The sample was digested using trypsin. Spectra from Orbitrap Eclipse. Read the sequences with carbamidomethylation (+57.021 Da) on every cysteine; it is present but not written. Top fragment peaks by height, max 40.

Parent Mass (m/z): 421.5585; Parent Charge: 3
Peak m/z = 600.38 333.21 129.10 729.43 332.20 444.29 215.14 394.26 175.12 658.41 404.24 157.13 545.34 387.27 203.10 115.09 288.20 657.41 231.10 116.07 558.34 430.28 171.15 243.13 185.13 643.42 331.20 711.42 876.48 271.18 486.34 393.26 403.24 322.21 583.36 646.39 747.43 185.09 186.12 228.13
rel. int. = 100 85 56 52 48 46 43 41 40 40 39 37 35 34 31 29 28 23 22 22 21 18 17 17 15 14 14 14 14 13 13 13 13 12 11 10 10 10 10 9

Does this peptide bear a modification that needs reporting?
No, there is none to report.

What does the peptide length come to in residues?
It has 12 residues.

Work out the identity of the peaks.
175.12 y1 | 288.20 y2 | 387.27 y3 | 444.29 y4 | 545.34 y5 | 646.39 y6 | 747.43 y7 | 876.48 y8 | 271.18 y2-17 | 729.43 y7-18 | 129.10 a2

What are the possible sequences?
GVTEETTTGVLR
How sure: firm, 99%

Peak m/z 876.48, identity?
For m/z 876.48, the assignment is y8: the last 8 residues (ETTTGVLR), charge 1+.